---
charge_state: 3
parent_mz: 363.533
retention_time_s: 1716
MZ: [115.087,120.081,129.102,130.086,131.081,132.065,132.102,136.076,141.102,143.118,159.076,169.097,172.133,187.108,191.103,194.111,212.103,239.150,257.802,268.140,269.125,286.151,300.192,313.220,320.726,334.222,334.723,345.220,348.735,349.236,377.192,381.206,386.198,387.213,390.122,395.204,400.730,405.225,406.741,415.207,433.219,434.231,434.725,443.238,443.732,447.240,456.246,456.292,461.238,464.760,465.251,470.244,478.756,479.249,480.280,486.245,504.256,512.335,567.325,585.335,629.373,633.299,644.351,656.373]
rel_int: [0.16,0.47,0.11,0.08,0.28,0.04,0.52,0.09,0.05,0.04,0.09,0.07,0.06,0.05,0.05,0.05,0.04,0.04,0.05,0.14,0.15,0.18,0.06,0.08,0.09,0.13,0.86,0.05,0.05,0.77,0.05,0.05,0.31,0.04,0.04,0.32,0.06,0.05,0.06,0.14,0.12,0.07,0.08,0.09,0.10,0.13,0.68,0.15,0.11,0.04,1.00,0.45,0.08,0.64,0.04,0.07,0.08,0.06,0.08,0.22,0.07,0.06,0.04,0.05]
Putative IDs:
1) ERFAERPAL 0.99
Formula: C48H77N15O14
Monoisotopic mass: 1087.5774 Da
Intensity explained: 44%
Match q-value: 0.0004
Protein match: Protein phosphatase 1 regulatory subunit 12C (PPP1R12C, Q9BZL4)
Location: 723-731
Taxon: Homo sapiens
Neutral mass: 1087.577 Da
Order taken from the database: none
Peak identities:
120.08: imm. F
132.10: y1
141.10: int(PA-28)
169.10: int(PA)
268.14: b2-18
269.13: b2-17
286.15: b2
300.19: y3
386.20: b6-18(2+)
395.20: b6(2+)
405.23: a3
415.21: b3-18
433.22: b3
434.73: b7-18(2+)
443.73: b7(2+)
456.29: y4
470.24: b8-18(2+)
479.25: b8(2+)
480.28: y8(2+)
486.25: b4-18
504.26: b4
567.33: y5-18
585.34: y5
633.30: b5
656.37: y6

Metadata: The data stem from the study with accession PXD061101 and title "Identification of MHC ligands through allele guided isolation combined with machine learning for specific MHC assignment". The origin of the sample is Homo sapiens. Sample details: strain: LP-1; material: cell line MHC class I immunopeptides; extract: 50% acetonitrile C18 elution. Digestion: none; peptides measured without protease treatment. Precursors were fragmented using HCD; instrument: Q Exactive.